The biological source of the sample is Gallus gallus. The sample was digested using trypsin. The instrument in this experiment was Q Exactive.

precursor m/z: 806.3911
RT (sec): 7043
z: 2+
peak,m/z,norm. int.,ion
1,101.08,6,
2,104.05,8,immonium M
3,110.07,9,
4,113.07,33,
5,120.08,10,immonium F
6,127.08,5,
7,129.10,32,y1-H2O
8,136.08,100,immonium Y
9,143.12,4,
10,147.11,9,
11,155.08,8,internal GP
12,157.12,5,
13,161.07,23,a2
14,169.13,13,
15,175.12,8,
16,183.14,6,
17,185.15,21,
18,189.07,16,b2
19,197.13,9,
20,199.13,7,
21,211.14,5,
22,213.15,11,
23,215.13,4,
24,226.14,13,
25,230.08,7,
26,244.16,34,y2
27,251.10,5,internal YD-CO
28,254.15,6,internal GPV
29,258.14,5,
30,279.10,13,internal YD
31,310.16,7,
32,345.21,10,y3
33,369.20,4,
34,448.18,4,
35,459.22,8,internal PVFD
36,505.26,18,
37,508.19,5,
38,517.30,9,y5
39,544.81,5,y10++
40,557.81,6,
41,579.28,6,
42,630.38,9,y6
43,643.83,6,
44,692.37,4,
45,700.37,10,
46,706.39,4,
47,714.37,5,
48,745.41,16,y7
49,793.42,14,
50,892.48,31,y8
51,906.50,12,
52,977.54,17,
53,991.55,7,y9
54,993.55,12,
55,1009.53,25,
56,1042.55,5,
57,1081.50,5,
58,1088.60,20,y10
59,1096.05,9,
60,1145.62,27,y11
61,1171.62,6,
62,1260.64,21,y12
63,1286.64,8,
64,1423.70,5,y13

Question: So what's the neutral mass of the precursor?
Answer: (m/z − 1.00728) × 2 = 1610.768 Da.

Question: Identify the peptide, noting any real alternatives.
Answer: GMYDGPVFDLTATPK
Est. probability: 0.99

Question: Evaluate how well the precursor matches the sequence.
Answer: Compared with the calculated m/z (806.3898), the error amounts to +1.6 ppm.

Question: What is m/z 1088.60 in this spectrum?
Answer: m/z 1088.60 is y10: the last 10 residues (PVFDLTATPK), charge 1+.

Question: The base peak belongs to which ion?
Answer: The ion immonium Y accounts for m/z 136.08: the immonium ion of tyrosine.

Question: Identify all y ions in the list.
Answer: y2, y3, y5, y6, y7, y8, y9, y10, y11, y12 and y13.